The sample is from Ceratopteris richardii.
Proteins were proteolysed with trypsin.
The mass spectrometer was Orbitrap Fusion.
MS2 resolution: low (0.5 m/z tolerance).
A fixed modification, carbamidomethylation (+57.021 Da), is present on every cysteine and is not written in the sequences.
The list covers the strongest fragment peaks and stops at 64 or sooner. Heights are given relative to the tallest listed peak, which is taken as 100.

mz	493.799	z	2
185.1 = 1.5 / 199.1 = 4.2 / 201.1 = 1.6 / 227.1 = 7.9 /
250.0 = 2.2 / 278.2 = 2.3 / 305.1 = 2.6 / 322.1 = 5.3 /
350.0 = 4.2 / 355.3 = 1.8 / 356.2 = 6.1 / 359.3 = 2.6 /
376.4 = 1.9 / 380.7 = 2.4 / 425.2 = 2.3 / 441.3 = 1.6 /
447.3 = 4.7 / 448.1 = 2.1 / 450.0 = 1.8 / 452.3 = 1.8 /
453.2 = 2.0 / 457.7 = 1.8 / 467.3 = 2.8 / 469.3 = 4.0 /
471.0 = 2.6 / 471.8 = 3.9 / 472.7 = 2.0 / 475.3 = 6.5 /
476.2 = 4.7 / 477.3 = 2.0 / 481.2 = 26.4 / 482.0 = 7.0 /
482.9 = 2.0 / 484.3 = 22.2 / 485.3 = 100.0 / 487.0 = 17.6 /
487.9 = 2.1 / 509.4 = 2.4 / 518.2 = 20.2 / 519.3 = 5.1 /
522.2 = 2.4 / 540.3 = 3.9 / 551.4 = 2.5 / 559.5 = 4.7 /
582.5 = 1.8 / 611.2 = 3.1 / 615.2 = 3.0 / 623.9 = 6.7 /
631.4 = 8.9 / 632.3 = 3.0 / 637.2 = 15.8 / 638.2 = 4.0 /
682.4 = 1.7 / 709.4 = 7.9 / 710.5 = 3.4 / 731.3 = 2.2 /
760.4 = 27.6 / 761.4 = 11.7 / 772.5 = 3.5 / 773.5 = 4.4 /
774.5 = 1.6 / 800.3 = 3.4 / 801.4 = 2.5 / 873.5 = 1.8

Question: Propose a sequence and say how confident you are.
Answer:
- LLEIAAATGK (99%)

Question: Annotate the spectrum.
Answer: y(8) (760.4), y(6) (518.2), y(8) isotope (761.4), y(7) (631.4), b(2) (227.1), b(3) (356.2), y(6) isotope (519.3), y(5) (447.3), a(2) (199.1), b(4) (469.3), b(5) (540.3), y(7) isotope (632.3), y(4)-NH3 (359.3), y(3) (305.1), b(7) (682.4)

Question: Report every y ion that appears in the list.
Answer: y3, y5, y6, y7 and y8.

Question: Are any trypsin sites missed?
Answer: None present.

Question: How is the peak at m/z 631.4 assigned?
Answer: The ion y(7) gives the peak at m/z 631.4; it corresponds to the last 7 residues (IAAATGK), charge 1+.

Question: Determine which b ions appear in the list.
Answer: b2, b3, b4, b5 and b7.